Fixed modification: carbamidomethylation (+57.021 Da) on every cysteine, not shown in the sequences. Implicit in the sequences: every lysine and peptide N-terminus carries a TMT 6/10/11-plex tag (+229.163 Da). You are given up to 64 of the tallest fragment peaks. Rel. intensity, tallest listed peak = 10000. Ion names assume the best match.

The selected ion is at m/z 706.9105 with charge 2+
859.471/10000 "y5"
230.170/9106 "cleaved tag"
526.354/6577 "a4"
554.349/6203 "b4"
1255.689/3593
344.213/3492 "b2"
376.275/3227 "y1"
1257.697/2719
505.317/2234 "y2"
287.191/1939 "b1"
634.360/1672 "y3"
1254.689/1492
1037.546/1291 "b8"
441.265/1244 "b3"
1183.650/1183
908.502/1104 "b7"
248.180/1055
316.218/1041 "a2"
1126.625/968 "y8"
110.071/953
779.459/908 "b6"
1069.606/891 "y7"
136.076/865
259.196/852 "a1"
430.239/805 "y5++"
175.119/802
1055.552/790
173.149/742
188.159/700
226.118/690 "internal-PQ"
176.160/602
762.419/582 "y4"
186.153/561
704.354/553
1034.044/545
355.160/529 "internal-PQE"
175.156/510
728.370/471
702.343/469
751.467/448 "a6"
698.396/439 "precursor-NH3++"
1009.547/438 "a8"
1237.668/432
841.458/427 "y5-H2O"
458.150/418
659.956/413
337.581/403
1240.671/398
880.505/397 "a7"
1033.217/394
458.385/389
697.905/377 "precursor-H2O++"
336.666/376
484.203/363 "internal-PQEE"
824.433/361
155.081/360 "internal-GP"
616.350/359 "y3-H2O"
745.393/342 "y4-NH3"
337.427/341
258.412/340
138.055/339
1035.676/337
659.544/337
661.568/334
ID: GGPLPQEEK
Confidence in the match: 0.99
Mods: only the fixed ones
Elemental formula: C57[13C]8H107N13[15N]2O19
Theoretical neutral mass: 1411.8077 Da
Intensity explained: 71%
Cleavages seen: 8 of 8
Organism: Mus musculus
Order not shown by the fragments: none

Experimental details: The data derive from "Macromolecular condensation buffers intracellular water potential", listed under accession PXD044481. This sample is of Mus musculus origin. Digested with trypsin. Instrument: Q Exactive (fragmentation by HCD).